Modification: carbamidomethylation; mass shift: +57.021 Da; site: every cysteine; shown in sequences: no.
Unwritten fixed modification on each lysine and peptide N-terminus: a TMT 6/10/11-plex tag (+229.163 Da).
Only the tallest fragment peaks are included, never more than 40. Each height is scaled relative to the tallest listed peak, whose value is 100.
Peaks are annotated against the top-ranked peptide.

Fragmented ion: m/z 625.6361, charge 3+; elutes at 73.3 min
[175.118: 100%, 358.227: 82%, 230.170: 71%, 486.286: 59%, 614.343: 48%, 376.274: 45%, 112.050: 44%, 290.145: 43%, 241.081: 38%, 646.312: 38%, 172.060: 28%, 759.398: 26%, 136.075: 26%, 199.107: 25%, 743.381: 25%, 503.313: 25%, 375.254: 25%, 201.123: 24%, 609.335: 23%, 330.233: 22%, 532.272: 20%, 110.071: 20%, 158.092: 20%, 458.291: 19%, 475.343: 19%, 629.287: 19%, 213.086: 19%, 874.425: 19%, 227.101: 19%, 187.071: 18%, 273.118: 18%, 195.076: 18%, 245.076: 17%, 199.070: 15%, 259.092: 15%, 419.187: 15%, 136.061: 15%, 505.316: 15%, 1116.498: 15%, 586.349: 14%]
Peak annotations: 175.12 (y1) | 290.15 (y2) | 419.19 (y3) | 532.27 (y4) | 646.31 (y5) | 759.40 (y6) | 874.43 (y7) | 358.23 (b1) | 486.29 (b2) | 614.34 (b3) | 743.38 (b4) | 1116.50 (b7) | 158.09 (y1-NH3) | 273.12 (y2-NH3) | 629.29 (y5-NH3) | 330.23 (a1) | 458.29 (a2) | 586.35 (a3) | 241.08 (int EE-H2O) | 245.08 (int ED) | 259.09 (int EE) | 230.17 (cleaved tag)
First choice: QQQEEEDLNLEDR
Estimated confidence: firm, 99%
Theoretical neutral mass: 1873.8857 Da
Error: +0.4 ppm
Species: Homo sapiens
Precursor neutral mass: 1873.886 Da
Order not fixed by the main ion series: none

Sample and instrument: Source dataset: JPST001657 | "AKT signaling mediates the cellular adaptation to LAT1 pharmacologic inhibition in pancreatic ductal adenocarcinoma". Material from Homo sapiens was analysed. The study asks how pancreatic cancer cells adapt to pharmacologic inhibition of the amino acid transporter LAT1. MIA PaCa-2 cells were treated with the LAT1 inhibitor JPH203, and a second experiment combined it with the AKT inhibitor MK-2206. Each experiment is one TMT-multiplexed set: the phosphoproteomics set was enriched by IMAC and run as several fractions, and the combination set was run as two runs. Recorded for this sample: strain: MIA PaCa-2; material: cells. Proteolysis was carried out with trypsin. Measurements were performed with Q Exactive as the instrument.